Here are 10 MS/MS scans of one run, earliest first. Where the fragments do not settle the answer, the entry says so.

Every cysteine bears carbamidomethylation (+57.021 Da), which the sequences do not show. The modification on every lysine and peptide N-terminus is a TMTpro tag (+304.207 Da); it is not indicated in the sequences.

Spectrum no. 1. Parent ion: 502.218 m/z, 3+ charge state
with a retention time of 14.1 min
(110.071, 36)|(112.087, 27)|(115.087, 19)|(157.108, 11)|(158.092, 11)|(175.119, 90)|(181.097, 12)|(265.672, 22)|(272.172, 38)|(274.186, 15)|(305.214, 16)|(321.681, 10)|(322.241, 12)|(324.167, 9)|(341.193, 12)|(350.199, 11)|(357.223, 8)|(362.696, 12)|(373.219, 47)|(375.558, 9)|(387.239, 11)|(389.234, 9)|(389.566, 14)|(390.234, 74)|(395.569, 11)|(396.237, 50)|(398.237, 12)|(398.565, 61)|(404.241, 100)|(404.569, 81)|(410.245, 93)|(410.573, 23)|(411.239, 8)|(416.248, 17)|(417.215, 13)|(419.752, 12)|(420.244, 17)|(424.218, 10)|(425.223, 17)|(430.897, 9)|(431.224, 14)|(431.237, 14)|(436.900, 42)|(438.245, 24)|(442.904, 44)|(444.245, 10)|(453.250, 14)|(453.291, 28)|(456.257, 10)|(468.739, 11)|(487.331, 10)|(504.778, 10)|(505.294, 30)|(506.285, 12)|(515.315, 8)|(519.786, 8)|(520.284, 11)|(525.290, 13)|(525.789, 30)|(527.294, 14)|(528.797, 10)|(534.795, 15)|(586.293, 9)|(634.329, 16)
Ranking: no peptide assigned

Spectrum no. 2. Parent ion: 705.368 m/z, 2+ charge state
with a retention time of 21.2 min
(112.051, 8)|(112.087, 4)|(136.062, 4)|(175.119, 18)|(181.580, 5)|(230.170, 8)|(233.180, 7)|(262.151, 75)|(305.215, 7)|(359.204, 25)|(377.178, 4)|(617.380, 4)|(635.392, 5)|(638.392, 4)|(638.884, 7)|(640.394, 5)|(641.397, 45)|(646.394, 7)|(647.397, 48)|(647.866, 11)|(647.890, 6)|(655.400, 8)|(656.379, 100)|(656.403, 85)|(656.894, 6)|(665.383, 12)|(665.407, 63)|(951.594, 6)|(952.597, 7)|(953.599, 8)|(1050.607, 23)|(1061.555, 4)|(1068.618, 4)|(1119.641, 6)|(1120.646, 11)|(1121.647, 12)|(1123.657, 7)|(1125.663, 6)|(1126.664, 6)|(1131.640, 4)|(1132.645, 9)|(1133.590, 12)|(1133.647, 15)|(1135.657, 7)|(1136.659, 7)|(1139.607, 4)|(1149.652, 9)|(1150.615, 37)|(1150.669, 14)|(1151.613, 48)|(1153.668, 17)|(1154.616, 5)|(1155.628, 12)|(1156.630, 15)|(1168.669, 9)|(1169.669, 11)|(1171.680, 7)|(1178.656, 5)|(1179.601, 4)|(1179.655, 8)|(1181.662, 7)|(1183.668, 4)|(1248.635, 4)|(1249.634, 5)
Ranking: not identified

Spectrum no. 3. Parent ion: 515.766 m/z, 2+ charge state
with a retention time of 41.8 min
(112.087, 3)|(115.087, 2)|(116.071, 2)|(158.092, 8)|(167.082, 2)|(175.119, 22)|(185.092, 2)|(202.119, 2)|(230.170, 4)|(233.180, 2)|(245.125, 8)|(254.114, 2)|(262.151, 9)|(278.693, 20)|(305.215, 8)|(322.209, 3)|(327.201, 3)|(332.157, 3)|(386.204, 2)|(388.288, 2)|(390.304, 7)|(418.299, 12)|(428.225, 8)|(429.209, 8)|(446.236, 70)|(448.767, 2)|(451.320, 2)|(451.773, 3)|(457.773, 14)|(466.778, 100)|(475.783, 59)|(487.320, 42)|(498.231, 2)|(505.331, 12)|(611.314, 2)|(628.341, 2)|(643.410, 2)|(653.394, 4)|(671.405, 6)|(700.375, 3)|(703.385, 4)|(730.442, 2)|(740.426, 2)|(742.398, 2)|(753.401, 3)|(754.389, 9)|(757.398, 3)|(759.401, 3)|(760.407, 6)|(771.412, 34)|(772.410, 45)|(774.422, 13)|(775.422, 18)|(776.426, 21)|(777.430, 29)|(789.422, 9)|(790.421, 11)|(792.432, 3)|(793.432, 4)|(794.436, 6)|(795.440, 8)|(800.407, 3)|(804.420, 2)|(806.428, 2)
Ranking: unknown

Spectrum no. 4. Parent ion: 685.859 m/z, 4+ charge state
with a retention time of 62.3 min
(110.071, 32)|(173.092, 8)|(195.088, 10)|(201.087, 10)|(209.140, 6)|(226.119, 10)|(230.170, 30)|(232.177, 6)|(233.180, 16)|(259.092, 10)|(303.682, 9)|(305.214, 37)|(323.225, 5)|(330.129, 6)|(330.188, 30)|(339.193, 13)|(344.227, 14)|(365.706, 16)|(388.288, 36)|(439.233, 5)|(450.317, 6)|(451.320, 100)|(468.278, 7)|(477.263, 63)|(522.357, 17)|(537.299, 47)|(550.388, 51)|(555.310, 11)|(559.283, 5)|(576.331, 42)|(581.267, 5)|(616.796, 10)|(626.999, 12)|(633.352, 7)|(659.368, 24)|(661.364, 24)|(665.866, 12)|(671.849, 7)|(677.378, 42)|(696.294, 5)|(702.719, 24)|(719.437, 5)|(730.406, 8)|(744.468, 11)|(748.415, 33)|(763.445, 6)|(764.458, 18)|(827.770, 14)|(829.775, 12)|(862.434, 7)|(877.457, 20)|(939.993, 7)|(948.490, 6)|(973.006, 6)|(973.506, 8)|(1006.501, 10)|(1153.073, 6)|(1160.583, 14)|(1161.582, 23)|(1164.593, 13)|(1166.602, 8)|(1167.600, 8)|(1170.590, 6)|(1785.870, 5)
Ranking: no reliable match

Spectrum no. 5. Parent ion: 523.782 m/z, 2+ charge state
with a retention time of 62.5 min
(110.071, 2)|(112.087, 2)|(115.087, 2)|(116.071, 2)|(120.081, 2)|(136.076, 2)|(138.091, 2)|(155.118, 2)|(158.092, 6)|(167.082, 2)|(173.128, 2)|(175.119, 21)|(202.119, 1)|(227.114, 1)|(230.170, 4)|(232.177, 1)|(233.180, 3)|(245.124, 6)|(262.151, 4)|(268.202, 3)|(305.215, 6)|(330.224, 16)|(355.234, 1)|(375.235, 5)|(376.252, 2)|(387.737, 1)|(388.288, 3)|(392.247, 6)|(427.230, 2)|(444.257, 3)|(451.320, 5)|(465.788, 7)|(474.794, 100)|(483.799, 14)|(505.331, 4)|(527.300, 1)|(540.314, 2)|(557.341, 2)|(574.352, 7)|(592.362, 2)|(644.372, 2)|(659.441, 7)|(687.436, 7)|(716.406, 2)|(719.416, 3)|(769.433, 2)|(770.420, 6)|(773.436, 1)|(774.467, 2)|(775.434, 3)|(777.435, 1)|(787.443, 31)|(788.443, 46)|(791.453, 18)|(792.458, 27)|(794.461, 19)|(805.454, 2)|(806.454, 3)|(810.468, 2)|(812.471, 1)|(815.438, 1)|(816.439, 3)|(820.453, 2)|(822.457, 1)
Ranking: unknown

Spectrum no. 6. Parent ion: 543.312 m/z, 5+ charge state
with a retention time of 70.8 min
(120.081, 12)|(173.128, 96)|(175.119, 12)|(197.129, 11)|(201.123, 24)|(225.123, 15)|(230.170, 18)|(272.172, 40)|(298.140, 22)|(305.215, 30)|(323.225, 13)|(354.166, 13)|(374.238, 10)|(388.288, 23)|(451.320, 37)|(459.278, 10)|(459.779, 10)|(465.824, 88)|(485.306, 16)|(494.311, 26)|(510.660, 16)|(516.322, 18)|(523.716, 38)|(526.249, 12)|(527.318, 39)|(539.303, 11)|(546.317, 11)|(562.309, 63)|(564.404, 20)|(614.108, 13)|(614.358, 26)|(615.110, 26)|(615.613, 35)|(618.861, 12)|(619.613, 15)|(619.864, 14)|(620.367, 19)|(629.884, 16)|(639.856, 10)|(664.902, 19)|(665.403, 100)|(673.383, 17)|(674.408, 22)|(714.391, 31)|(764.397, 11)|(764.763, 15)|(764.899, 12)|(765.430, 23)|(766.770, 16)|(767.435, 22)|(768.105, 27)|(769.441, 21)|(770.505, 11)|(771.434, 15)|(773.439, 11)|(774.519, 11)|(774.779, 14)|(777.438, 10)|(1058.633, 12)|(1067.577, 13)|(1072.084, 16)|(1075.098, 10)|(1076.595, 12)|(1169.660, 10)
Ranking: unassigned

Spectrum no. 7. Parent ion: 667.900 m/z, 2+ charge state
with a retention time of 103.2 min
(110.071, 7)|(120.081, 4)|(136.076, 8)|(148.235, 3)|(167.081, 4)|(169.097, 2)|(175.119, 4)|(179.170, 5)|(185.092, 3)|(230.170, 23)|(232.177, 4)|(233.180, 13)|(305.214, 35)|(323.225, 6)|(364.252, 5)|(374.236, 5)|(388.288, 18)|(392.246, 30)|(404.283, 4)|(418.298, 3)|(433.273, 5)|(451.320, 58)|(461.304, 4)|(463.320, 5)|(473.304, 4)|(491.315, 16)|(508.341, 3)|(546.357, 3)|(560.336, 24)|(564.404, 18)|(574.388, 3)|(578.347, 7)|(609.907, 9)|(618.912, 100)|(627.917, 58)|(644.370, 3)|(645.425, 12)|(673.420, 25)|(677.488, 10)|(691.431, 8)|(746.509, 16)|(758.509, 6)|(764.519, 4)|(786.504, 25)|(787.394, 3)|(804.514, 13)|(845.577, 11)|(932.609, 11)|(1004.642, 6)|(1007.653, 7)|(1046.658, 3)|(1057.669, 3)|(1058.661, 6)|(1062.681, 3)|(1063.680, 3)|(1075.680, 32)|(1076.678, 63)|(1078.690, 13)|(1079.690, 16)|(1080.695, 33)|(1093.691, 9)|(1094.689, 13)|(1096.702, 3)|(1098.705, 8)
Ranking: unassigned

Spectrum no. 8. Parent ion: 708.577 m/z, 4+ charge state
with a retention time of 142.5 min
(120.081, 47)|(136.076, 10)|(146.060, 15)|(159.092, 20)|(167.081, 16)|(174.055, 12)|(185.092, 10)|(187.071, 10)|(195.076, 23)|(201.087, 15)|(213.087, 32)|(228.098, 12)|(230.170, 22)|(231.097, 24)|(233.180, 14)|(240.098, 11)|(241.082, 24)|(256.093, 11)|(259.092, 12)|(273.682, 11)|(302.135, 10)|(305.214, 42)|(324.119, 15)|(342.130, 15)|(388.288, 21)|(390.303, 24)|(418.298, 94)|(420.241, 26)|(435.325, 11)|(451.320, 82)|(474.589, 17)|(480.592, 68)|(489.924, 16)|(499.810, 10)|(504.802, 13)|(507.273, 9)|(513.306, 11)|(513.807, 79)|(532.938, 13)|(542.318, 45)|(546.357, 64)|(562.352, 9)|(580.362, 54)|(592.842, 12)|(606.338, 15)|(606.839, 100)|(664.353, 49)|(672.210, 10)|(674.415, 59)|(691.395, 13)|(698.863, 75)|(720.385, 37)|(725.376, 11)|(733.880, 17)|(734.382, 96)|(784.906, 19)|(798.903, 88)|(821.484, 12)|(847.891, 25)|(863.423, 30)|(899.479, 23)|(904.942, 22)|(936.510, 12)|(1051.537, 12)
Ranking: unknown

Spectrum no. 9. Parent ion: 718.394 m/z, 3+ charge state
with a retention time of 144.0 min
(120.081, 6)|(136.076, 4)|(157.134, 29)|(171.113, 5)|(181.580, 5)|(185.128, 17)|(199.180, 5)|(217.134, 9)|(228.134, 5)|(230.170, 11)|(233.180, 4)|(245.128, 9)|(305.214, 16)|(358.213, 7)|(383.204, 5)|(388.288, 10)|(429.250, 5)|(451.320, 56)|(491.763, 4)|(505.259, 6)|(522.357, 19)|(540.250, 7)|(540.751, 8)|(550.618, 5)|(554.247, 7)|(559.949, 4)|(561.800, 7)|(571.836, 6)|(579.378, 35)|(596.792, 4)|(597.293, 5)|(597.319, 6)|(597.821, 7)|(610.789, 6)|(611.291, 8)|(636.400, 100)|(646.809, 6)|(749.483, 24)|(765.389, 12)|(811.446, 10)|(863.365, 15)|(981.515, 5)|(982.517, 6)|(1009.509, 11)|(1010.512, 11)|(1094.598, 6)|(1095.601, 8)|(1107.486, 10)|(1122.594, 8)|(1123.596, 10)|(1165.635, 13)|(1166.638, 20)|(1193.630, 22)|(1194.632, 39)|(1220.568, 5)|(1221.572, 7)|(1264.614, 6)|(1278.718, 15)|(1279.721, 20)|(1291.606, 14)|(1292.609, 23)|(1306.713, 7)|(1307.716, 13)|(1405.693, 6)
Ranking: unknown

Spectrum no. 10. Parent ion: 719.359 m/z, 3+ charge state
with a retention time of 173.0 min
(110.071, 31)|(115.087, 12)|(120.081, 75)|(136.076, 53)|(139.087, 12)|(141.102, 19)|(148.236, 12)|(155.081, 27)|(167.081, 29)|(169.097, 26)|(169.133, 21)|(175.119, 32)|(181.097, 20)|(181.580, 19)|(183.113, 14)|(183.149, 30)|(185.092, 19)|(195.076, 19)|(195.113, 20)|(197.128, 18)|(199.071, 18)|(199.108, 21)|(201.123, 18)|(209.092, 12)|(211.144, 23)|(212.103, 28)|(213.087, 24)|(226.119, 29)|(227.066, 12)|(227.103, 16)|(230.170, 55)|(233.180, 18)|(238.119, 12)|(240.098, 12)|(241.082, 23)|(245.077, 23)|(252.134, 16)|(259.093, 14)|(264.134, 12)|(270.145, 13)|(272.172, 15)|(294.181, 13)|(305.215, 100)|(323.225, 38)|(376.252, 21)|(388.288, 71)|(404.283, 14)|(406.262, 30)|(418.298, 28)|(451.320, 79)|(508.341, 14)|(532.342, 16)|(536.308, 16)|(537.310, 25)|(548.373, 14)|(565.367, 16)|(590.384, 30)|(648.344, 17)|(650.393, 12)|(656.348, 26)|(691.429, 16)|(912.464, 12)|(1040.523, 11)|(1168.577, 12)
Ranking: unassigned

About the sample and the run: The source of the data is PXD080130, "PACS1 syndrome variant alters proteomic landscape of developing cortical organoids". Derived from Homo sapiens. Proteins were proteolysed with trypsin. Fragmentation was carried out by HCD, with Orbitrap Fusion Lumos as the instrument.